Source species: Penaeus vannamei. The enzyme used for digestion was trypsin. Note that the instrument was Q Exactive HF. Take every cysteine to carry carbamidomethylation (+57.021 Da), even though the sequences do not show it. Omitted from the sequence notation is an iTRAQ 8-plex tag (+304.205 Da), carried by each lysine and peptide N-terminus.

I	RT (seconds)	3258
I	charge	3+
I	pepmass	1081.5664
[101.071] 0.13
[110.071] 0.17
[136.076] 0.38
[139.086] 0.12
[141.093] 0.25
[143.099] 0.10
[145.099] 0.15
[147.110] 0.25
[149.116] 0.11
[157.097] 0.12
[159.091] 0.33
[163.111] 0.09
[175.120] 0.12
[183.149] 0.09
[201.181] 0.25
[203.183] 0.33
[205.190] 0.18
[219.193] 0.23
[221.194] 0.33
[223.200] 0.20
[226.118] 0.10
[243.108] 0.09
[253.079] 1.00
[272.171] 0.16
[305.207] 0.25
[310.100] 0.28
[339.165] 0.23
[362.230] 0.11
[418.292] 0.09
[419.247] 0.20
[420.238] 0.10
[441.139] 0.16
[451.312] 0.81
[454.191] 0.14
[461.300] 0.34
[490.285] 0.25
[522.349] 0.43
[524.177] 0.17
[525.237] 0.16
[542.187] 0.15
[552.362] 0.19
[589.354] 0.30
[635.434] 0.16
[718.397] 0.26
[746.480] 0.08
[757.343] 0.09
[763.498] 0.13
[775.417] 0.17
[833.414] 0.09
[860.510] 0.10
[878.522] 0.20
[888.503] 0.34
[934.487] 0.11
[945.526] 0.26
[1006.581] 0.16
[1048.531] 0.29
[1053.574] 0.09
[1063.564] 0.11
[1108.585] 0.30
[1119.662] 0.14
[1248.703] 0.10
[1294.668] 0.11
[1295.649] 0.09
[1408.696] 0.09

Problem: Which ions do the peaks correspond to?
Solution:
101.071 imm(Q)
136.076 imm(Y)
159.091 imm(W)
419.247 b1
451.312 y1
490.285 b2
522.349 y2
589.354 b3
635.434 y3
718.397 b4
746.480 y4-NH3
763.498 y4
775.417 b5
860.510 y5-H2O
878.522 y5
888.503 b6
945.526 b7
1006.581 y6
1108.585 b8
1119.662 y7
1248.703 y8
1294.668 b9
1408.696 b10

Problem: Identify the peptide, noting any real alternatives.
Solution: NAVEGLGYWNQQMQAELQDQLAK (confidence 99%)

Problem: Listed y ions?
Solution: y1, y2, y3, y4, y5, y6, y7 and y8.

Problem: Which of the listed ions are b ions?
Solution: b1, b2, b3, b4, b5, b6, b7, b8, b9 and b10.